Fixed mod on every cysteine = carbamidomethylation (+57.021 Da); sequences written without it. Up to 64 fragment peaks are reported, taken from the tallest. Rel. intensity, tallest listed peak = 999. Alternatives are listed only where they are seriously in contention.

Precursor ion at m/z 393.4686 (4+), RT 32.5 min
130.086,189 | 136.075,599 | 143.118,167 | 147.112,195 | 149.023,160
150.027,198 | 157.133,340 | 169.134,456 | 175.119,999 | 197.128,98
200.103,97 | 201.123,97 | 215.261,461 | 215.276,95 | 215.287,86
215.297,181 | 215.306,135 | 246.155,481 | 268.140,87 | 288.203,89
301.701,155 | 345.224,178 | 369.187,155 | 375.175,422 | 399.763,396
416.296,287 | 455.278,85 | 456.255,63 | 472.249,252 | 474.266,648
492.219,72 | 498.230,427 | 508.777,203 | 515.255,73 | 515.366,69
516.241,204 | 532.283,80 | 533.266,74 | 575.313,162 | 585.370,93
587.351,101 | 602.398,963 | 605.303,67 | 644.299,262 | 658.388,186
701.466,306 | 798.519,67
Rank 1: ERTEQEPVSVLKR
Confidence: 99%
Modified residues: none
Chemical formula: C66H115N21O23
Mass error: -1.4 ppm
Bonds covered: 8 of 12
Residues whose order the peaks leave open: E1-E4, L11-K12
Labelled peaks:
m/z 169.13: internal PV-CO
m/z 175.12: y1
m/z 197.13: internal PV
m/z 268.14: b2-H2O
m/z 301.70: y5++
m/z 369.19: b3-H2O
m/z 399.76: y7++
m/z 416.30: y3
m/z 455.28: y8-H2O++
m/z 498.23: b4-H2O
m/z 515.26: internal RTEQ
m/z 515.37: y4
m/z 516.24: b4
m/z 585.37: y5-NH3
m/z 602.40: y5
m/z 644.30: b5
m/z 701.47: y6
m/z 798.52: y7

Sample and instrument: Ancient dental calculus from individuals at archaeological sites in the Eastern Eurasian steppe was analysed by shotgun proteomics to detect dietary milk proteins. The aim was to date the onset of ruminant and horse dairying across about 5000 years. Sample conditions: organism: Homo sapiens (ancient); material: dental calculus; extract: demineralized, SP3 protein extraction. The protease here was trypsin. Instrument: Q Exactive.